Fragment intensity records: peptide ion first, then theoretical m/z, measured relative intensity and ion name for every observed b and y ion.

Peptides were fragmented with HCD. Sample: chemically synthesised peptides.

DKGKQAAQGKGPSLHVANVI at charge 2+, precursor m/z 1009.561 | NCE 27
1) 429.246 / 0.09 = b_4
2) 557.304 / 0.04 = b_5
3) 628.341 / 0.05 = b_6
4) 652.378 / 0.08 = y_6
5) 699.378 / 0.06 = b_7
6) 752.405 / 0.13 = b_15²⁺
7) 801.939 / 0.42 = b_16²⁺
8) 827.437 / 0.10 = b_8
9) 837.458 / 0.30 = b_17²⁺
10) 888.000 / 0.17 = y_18²⁺
11) 894.479 / 0.35 = b_18²⁺
12) 944.013 / 1.00 = b_19²⁺
13) 952.047 / 0.35 = y_19²⁺
14) 1006.568 / 0.15 = y_10
15) 1012.553 / 0.16 = b_10
16) 1191.684 / 0.12 = y_12

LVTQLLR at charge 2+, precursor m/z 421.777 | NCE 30
1) 175.119 / 0.07 = y_1
2) 213.160 / 0.22 = b_2
3) 288.203 / 0.05 = y_2
4) 315.700 / 0.05 = y_5²⁺
5) 401.287 / 0.13 = y_3
6) 529.346 / 0.10 = y_4
7) 630.393 / 1.00 = y_5
8) 729.462 / 0.12 = y_6

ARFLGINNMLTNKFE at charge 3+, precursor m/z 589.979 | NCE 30
1) 148.060 / 0.82 = y_1
2) 295.129 / 0.17 = y_2
3) 386.727 / 0.13 = b_7²⁺
4) 423.224 / 0.24 = y_3
5) 443.748 / 0.52 = b_8²⁺
6) 488.298 / 0.20 = b_4
7) 509.269 / 0.27 = b_9²⁺
8) 537.267 / 0.28 = y_4
9) 545.319 / 0.44 = b_5
10) 638.314 / 0.90 = y_5
11) 658.404 / 0.52 = b_6
12) 751.398 / 0.69 = y_6
13) 772.446 / 0.53 = b_7
14) 810.938 / 0.28 = b_14²⁺
15) 886.489 / 1.00 = b_8
16) 1017.530 / 0.43 = b_9

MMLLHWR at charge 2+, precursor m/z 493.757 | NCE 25
1) 175.119 / 0.10 = y_1
2) 263.088 / 0.60 = b_2
3) 306.174 / 0.06 = y_4²⁺
4) 361.198 / 0.25 = y_2
5) 362.716 / 0.43 = y_5²⁺
6) 376.172 / 0.31 = b_3
7) 428.237 / 0.37 = y_6²⁺
8) 489.256 / 0.04 = b_4
9) 498.257 / 0.56 = y_3
10) 611.341 / 0.61 = y_4
11) 626.315 / 0.08 = b_5
12) 724.425 / 1.00 = y_5
13) 812.395 / 0.01 = b_6
14) 855.466 / 0.37 = y_6

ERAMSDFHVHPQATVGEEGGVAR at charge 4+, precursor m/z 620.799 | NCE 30
1) 175.119 / 0.12 = y_1
2) 230.137 / 0.04 = y_5²⁺
3) 246.156 / 0.25 = y_2
4) 345.224 / 0.08 = y_3
5) 359.180 / 0.02 = y_7²⁺
6) 387.691 / 0.02 = y_8²⁺
7) 402.246 / 0.21 = y_4
8) 437.225 / 0.07 = y_9²⁺
9) 459.267 / 1.00 = y_5
10) 479.223 / 0.22 = b_12³⁺
11) 487.711 / 0.07 = b_8²⁺
12) 502.902 / 0.25 = b_13³⁺
13) 536.584 / 0.23 = b_14³⁺
14) 537.245 / 0.20 = b_9²⁺
15) 569.607 / 0.04 = b_15³⁺
16) 588.310 / 0.61 = y_6
17) 588.614 / 0.09 = b_16³⁺
18) 605.775 / 0.33 = b_10²⁺
19) 631.628 / 0.05 = b_17³⁺
20) 635.823 / 0.08 = y_13²⁺
21) 690.288 / 0.19 = b_6
22) 704.352 / 0.04 = y_14²⁺
23) 717.353 / 0.20 = y_7
24) 718.330 / 0.24 = b_12²⁺
25) 732.348 / 0.03 = y_21³⁺
26) 753.849 / 0.24 = b_13²⁺
27) 774.374 / 0.76 = y_8
28) 784.382 / 0.03 = y_22³⁺
29) 804.373 / 0.31 = b_14²⁺
30) 853.907 / 0.15 = b_15²⁺
31) 873.442 / 0.16 = y_9
32) 882.418 / 0.30 = b_16²⁺
33) 946.939 / 0.18 = b_17²⁺
34) 974.490 / 0.05 = y_10
35) 1045.527 / 0.05 = y_11
36) 1073.483 / 0.09 = b_9
37) 1210.542 / 0.13 = b_10